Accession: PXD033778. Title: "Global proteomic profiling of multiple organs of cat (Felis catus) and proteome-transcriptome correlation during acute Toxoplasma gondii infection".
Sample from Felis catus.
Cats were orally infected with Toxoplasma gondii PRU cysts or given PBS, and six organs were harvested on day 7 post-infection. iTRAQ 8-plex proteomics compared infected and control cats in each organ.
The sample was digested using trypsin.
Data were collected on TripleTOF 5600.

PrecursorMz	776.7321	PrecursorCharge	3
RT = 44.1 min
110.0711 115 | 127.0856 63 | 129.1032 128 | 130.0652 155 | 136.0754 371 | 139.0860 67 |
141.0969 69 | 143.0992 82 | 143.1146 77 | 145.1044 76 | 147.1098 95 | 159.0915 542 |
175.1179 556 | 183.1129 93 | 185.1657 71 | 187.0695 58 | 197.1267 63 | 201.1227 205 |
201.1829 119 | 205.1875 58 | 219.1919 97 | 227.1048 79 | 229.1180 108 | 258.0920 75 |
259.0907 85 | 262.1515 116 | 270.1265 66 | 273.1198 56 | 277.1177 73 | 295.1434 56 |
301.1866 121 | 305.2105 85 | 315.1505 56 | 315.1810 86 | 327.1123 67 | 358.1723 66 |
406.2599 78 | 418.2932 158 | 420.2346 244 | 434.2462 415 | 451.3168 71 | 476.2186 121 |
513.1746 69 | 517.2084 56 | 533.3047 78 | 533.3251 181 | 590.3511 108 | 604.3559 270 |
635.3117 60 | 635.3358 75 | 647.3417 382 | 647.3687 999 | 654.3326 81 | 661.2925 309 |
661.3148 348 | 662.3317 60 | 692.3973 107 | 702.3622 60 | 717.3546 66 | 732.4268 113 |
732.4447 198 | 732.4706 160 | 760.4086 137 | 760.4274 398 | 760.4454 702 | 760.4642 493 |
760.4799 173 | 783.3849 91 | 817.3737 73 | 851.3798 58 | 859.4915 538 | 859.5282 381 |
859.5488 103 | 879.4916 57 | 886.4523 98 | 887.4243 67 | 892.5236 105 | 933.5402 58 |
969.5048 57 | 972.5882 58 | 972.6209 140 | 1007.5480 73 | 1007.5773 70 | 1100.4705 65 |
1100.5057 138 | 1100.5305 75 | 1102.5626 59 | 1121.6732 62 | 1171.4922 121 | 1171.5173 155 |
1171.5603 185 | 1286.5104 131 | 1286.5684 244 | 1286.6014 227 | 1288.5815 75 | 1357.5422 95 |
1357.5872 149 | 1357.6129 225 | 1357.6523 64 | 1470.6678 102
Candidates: {"[iTRAQ8plex]-DSQSEGTAQLDSIGFSIIR": "leaning"}
Peak identities: 175.12 [y(1)+], 305.21 [cleaved tag], 420.23 [b(1)+], 635.34 [b(3)+], 692.40 [y(6)+], 892.52 [y(8)+], 1007.55 [y(9)+]